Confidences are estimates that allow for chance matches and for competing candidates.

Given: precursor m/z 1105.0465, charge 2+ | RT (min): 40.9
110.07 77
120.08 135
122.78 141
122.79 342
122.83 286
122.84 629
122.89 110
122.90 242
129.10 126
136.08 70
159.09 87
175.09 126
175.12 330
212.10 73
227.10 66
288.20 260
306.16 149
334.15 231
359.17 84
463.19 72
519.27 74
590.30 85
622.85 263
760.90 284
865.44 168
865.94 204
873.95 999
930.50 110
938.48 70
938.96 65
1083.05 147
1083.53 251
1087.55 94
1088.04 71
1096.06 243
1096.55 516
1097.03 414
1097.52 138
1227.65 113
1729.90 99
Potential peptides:
- FWEPEFEGTRLNLAGWTR, probability 90%
PTMs: none | Chemical formula: C103H145N27O28 | Share of listed intensity explained: 49% | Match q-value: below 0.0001 | Source protein: NADH:flavin oxidoreductase/NADH oxidase (Amuc_1951, B2UNP8) | Taxon: Akkermansia muciniphila | Observed mass: 2208.078 Da | Order taken from the database: F1-W2, P4-E5, F6-E7, G8-R10, L11-L13, G15-T17
Ion assignments: 873.95 = y15^2, 1096.55 = precursor-NH3^2, 175.12 = y1, 760.90 = y13^2, 622.85 = y11^2, 334.15 = b2, 865.94 = y15-NH3^2 iso1, 865.44 = y15-NH3^2, 306.16 = a2, 120.08 = immonium F, 1227.65 = y11-NH3, 930.50 = y8, 159.09 = immonium W, 590.30 = y5, 519.27 = y4, 463.19 = b3, 938.48 = y16^2, 227.10 = int(EP)

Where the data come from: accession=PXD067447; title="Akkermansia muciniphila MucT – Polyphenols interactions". Species of origin: Akkermansia muciniphila ATCC BAA-835. Digested with trypsin. Acquisition details: instrument Orbitrap Exploris 480, fragmentation HCD.